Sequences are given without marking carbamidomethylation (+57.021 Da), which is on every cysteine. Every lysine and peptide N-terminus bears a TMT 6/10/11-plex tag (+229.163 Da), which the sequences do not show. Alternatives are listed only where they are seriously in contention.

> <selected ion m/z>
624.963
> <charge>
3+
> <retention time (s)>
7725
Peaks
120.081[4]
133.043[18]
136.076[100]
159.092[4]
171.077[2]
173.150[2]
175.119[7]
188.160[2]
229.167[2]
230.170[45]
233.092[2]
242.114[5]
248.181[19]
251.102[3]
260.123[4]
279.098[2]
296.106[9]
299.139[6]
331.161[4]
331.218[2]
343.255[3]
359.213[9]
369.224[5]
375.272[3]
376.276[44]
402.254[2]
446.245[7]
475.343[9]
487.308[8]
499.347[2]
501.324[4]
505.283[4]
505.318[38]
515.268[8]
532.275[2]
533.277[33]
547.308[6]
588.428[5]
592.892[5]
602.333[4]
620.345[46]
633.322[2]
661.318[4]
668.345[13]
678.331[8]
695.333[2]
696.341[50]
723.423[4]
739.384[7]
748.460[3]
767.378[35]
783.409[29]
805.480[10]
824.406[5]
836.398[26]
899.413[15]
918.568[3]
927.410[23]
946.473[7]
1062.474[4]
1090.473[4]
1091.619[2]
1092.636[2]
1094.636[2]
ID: ESSYACYYDEK (confidence 99%)
Modified residues: only the fixed ones
Molecular formula: C77[13C]8H123N15[15N]2O28S
Calculated monoisotopic mass: 1871.8653 Da
Bonds covered: 10 of 10
Taxon: Homo sapiens
Neutral mass: 1871.867 Da
Order not shown by the fragments: none
Annotated peaks: 376.276 [y1 +K] | 505.318 [y2 +E] | 620.345 [y3 +D] | 783.409 [y4 +Y] | 946.473 [y5 +Y] | 359.213 [b1 +E] | 446.245 [b2 +S] | 533.277 [b3 +S] | 696.341 [b4 +Y] | 767.378 [b5 +A] | 927.410 [b6 +C] | 1090.473 [b7 +Y] | 487.308 [y2-H2O] | 602.333 [y3-H2O] | 515.268 [b3-H2O] | 678.331 [b4-H2O] | 331.218 [a1] | 505.283 [a3] | 668.345 [a4] | 739.384 [a5] | 899.413 [a6] | 1062.474 [a7] | 233.092 [internal SY-H2O] | 251.102 [internal SY] | 279.098 [internal YD] | 133.043 [immonium C(cam)] | 136.076 [immonium Y] | 230.170 [tag ion]

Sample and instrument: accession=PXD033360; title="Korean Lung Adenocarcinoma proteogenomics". The origin of the sample is Homo sapiens. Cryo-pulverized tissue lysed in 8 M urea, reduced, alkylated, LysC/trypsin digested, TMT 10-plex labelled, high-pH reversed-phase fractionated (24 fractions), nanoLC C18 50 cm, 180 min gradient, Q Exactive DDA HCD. The sample: material: lung tissue; clinical group: never-smoker lung adenocarcinoma without EGFR or ALK alteration; extract: tryptic peptides, high-pH reversed-phase fraction, global proteome; fraction: 18. Proteolysis: trypsin. Fragmentation: HCD; instrument: Q Exactive.